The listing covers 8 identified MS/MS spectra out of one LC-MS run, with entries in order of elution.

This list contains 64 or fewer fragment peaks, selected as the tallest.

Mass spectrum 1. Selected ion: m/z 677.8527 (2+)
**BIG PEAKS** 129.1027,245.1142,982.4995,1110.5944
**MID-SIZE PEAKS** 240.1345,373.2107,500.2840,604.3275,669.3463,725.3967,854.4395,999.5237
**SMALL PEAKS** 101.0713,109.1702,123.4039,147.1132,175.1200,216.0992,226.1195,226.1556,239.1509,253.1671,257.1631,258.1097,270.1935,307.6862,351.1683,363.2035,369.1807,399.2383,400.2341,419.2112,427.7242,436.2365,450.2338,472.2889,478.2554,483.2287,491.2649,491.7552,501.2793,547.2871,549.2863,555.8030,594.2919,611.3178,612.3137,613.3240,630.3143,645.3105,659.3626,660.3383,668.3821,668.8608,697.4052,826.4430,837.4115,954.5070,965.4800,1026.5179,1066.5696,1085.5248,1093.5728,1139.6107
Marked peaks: y2 +PE = 245.1142, y3 +K = 373.2107, y5 +EQ = 630.3143, y9 = 1085.5248, b2 +LR = 270.1935, b3 +E = 399.2383, b4 +T = 500.2840, b6 +PQ = 725.3967, b6(2+) = 363.2035, b7 +E = 854.4395, b7(2+) = 427.7242, b8 +Q = 982.4995, b8(2+) = 491.7552, b9 +K = 1110.5944, b9(2+) = 555.8030, b10(2+) +P = 604.3275, y10-H2O(2+) = 612.3137, b2-NH3 = 253.1671, b7-NH3 = 837.4115, b7-NH3(2+) = 419.2112, b8-NH3 = 965.4800, b9-NH3 = 1093.5728, b9-NH3(2+) = 547.2871, a4 = 472.2889, a6 = 697.4052, a7 = 826.4430, a8 = 954.5070, precursor-NH3(2+) = 669.3463, internal PQ = 226.1195, internal KP = 226.1556, internal QK = 257.1631, internal QE = 258.1097, internal PQEQK = 611.3178, Q immonium = 101.0713
Leading candidate: LRETPQEQKPE
ID confidence: 99%
Theoretical neutral mass: 1353.6888 Da
Mass error: +1.5 ppm
Explained intensity: 72%
Protein: Aspartate--tRNA(Asp/Asn) ligase (aspS, Q725Q7)

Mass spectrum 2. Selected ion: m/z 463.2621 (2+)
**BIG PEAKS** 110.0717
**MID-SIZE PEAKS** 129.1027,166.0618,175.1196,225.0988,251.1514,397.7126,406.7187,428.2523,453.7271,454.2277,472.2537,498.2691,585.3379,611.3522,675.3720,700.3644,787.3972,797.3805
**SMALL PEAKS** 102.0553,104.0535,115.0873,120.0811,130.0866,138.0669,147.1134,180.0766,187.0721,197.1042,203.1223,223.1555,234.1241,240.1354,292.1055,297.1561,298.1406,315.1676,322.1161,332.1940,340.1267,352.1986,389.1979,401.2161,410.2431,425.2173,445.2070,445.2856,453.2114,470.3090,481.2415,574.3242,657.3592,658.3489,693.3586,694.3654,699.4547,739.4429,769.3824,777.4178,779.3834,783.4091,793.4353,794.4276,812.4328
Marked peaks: y1 +K = 147.1134, y3 +GQ = 332.1940, y4 +I = 445.2856, y5 +E = 574.3242, y6 +T = 675.3720, y7 +H = 812.4328, y7(2+) = 406.7187, b2 +IH = 251.1514, b3 +T = 352.1986, b4 +E = 481.2415, y1-H2O = 129.1027, y1-NH3 = 130.0866, y3-NH3 = 315.1676, y4-NH3 = 428.2523, y6-H2O = 657.3592, y6-NH3 = 658.3489, y7-H2O = 794.4276, y7-H2O(2+) = 397.7126, a2 = 223.1555, E immonium = 102.0553, H immonium = 110.0717
Leading candidate: IHTEIGQK
ID confidence: 99%
Theoretical neutral mass: 924.5029 Da
Mass error: +7.3 ppm
Explained intensity: 40%
Protein: GTP1/OBG family:ATP/GTP-binding site motif A (P-loop):TGS domain (MMP1122, Q6LY69)

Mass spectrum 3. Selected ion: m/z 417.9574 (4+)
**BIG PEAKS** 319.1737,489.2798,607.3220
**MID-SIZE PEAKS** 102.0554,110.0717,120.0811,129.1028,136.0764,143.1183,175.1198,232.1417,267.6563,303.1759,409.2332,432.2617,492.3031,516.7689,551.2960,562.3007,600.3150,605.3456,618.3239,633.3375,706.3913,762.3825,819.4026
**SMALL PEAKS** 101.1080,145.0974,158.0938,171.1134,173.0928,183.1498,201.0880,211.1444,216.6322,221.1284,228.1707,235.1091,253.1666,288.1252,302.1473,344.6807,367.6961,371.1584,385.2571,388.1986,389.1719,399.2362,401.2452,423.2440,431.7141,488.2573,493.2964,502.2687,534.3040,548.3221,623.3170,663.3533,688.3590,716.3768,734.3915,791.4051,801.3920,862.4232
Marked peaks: y1 +R = 175.1198, y3 +FT = 423.2440, y4 +Q = 551.2960, y5 +H = 688.3590, y5(2+) = 344.6807, y6(2+) +S = 388.1986, y7 +S = 862.4232, y7(2+) = 431.7141, y8(2+) +L = 488.2573, y9(2+) +G = 516.7689, b3 +NHH = 389.1719, y1-NH3 = 158.0938, b3-H2O = 371.1584, H immonium = 110.0717, F immonium = 120.0811
Leading candidate: NHHTFGLSSHQFTR
ID confidence: 90%
Theoretical neutral mass: 1667.7917 Da
Mass error: +5.3 ppm
Explained intensity: 14%
Protein: Damage-control phosphatase ARMT1-like metal-binding domain-containing protein (DVU_1887, Q72AV3)
Another precursor seems to contribute: LREYAEGISGR [z=3] - y2 = 232.1417, y3 = 319.1737, b3 = 399.2362, y4 = 432.2617, y5 = 489.2798, b4 = 562.3007, y6 = 618.3239, b5 = 633.3375, b6 = 762.3825, b7 = 819.4026

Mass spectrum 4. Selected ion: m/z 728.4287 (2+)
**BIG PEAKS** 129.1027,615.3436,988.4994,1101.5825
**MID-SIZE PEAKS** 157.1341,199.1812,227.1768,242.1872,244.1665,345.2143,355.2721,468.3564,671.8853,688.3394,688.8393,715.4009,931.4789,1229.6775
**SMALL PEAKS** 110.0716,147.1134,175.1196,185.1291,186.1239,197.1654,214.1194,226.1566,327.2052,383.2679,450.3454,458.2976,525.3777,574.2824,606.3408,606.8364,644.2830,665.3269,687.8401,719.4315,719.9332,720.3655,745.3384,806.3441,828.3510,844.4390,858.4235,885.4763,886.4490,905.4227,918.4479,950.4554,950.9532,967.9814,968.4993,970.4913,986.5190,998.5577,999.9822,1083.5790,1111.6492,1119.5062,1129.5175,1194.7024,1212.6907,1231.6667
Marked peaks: y1 +K = 147.1134, y2 +P = 244.1665, y3 +T = 345.2143, y4 +I = 458.2976, y7 +GAE = 715.4009, y8 +E = 844.4390, y9 +S = 931.4789, y10 +G = 988.4994, y11 +L = 1101.5825, y12 +K = 1229.6775, y12(2+) = 615.3436, y13(2+) +L = 671.8853, b2 +IL = 227.1768, b3 +K = 355.2721, b4 +L = 468.3564, b5 +G = 525.3777, b10 = 998.5577, b11 +I = 1111.6492, b12 +T = 1212.6907, y1-H2O = 129.1027, y2-H2O = 226.1566, y3-H2O = 327.2052, y10-H2O = 970.4913, y11-H2O = 1083.5790, y12-H2O(2+) = 606.3408, b4-H2O = 450.3454, a2 = 199.1812, internal LK = 242.1872
Leading candidate: ILKLGSEGAEITPK
ID confidence: 99%
Theoretical neutral mass: 1454.8344 Da
Mass error: +5.8 ppm
Explained intensity: 73%
Protein: Large ribosomal subunit protein uL3 (rpl3, Q6LX10)

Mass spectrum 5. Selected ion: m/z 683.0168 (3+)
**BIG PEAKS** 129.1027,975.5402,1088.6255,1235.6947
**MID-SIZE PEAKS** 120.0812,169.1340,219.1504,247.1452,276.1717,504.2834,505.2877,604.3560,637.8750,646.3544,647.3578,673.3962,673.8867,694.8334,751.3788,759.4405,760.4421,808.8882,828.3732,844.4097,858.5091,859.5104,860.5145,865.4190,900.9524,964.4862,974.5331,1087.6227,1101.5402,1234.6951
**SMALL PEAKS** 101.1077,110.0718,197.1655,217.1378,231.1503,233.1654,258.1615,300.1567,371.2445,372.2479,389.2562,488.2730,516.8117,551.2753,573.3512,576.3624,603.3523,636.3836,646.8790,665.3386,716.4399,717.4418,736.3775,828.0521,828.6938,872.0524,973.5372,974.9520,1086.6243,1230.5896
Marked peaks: y6 = 665.3386, y7 +A = 736.3775, y8 +E = 865.4190, y9 +V = 964.4862, y10 +H = 1101.5402, y10(2+) = 551.2753, y11 +E = 1230.5896, y13(2+) +SA = 694.8334, y14(2+) +L = 751.3788, y15(2+) +D = 808.8882, y16(2+) +A = 844.4097, y17(2+) +L = 900.9524, b2 +VF = 247.1452, a2 = 219.1504, internal LAD = 300.1567, H immonium = 110.0718, F immonium = 120.0812
Leading candidate: VFLADLSAEHVEATGNAFR
ID confidence: 99%
Theoretical neutral mass: 2046.0171 Da
Mass error: +5.6 ppm
Explained intensity: 23%
Protein: Oxidoreductase, short chain dehydrogenase/reductase family (DVU_3137, Q726H1)

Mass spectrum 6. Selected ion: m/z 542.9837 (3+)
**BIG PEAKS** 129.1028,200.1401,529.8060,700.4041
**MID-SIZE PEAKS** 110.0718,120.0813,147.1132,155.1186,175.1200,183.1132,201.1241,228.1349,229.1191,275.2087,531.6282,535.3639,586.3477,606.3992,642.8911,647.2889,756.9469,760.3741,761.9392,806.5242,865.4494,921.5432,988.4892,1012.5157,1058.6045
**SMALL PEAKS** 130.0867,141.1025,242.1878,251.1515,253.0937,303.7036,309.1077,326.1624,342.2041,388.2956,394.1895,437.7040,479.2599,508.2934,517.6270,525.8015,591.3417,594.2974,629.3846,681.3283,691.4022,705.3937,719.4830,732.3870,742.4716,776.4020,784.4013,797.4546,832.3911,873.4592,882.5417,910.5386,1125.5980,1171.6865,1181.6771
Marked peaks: y1 +K = 147.1132, y2 +K = 275.2087, y3 +L = 388.2956, y4 +F = 535.3639, y5 +A = 606.3992, y5(2+) = 303.7036, y6 +I = 719.4830, y7 +S = 806.5242, y8 +D = 921.5432, y9 +H = 1058.6045, y9(2+) = 529.8060, y10 +I = 1171.6865, y10(2+) = 586.3477, y11(2+) +I = 642.8911, y12(2+) +D = 700.4041, y13(2+) +L = 756.9469, b2 +NL = 228.1349, y1-H2O = 129.1028, y1-NH3 = 130.0867, y12-H2O(2+) = 691.4022, a2 = 200.1401, internal SI-H2O = 183.1132, internal SI = 201.1241, internal LD = 229.1191, internal LK = 242.1878, internal IH = 251.1515, internal HD = 253.0937, internal LDI = 342.2041, internal DIIH = 479.2599, H immonium = 110.0718, F immonium = 120.0813
Leading candidate: NLDIIHDSIAFLKK
ID confidence: 99%
Theoretical neutral mass: 1625.9141 Da
Mass error: +9.3 ppm
Explained intensity: 72%
Protein: Citramalate synthase (DVU_1914, Q72AS7)

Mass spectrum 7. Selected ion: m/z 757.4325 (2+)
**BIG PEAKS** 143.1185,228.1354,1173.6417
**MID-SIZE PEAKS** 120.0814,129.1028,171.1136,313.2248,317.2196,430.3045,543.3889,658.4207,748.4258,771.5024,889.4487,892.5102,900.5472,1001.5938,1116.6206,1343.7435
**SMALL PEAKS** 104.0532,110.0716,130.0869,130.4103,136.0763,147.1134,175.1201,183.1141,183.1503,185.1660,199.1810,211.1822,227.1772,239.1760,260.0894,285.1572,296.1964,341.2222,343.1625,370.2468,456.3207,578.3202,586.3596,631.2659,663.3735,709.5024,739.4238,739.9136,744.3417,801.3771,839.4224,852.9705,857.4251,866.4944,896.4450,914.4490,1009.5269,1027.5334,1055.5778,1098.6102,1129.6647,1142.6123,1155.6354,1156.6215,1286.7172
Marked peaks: y1 +K = 147.1134, y3 +GI = 317.2196, y4 +L = 430.3045, y5 +I = 543.3889, y6 +D = 658.4207, y7 +L = 771.5024, y8 +E = 900.5472, y9 +T = 1001.5938, y10 +D = 1116.6206, y11 +G = 1173.6417, y12 +L = 1286.7172, y13 +G = 1343.7435, b2 +GI = 171.1136, b3 +G = 228.1354, b4 +L = 341.2222, y1-H2O = 129.1028, y1-NH3 = 130.0869, y10-H2O = 1098.6102, y11-H2O = 1155.6354, y11-NH3 = 1156.6215, y11-H2O(2+) = 578.3202, y13-H2O(2+) = 663.3735, a2 = 143.1185, a4 = 313.2248, precursor-H2O(2+) = 748.4258, internal IL-CO = 199.1810, internal IL = 227.1772, internal GLGD = 343.1625
Leading candidate: GIGLGDTELDILGIK
ID confidence: 99%
Theoretical neutral mass: 1512.8399 Da
Mass error: +6.9 ppm
Explained intensity: 73%
Protein: glutamate synthase (NADPH) (DVU_1823, Q72B16)
Another precursor seems to contribute: SGDLSYPIFNFVR [z=2] - y1 = 175.1201, b3 = 260.0894, y7 = 892.5102, y8 = 1055.5778, y9 = 1142.6123

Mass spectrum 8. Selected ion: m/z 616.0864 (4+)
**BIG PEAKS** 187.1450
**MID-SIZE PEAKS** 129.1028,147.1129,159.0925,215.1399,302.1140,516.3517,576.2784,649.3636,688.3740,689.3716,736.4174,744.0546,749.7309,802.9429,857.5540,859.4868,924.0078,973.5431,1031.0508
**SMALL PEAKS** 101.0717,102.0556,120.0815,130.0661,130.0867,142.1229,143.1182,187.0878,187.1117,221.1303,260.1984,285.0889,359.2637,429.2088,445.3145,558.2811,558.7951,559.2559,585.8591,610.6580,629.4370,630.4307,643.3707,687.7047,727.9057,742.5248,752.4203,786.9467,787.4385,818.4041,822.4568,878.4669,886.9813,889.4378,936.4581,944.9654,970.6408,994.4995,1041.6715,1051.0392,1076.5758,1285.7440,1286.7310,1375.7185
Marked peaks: y1 +K = 147.1129, y2 +L = 260.1984, y4 +GK = 445.3145, y5 +A = 516.3517, y6 +I = 629.4370, y7 +L = 742.5248, y8 +D = 857.5540, y9 +L = 970.6408, y10 +A = 1041.6715, y11(2+) +E = 585.8591, y12 +D = 1285.7440, y12(2+) = 643.3707, y13(2+) +W = 736.4174, y14(2+) +T = 786.9467, y15(2+) +A = 822.4568, y16(2+) +E = 886.9813, b4 = 429.2088, b5 +F = 576.2784, b6 +I = 689.3716, b7 +E = 818.4041, b8 +A = 889.4378, y1-H2O = 129.1028, y1-NH3 = 130.0867, y13-NH3(2+) = 727.9057, y16-NH3(2+) = 878.4669, b5-NH3 = 559.2559, E immonium = 102.0556, F immonium = 120.0815, W immonium = 159.0925
Leading candidate: KNGEFIEATWDEALDLIAGKLK
ID confidence: 99%
Theoretical neutral mass: 2460.2900 Da
Mass error: +10.7 ppm
Explained intensity: 40%
Protein: F420-dependent formate dehydrogenase 2 subunit alpha (fdhA2, F1SVN3)

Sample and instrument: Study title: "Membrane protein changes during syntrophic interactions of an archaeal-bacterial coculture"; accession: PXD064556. The study's record names Nitratidesulfovibrio vulgaris str. Hildenborough and Methanococcus maripaludis S2. Experimental condition: material: whole cells; medium: CCMA medium, anaerobic, 37 °C; time: stationary phase. Digestion protease: trypsin. Fragmentation: HCD; instrument: Orbitrap Exploris 480.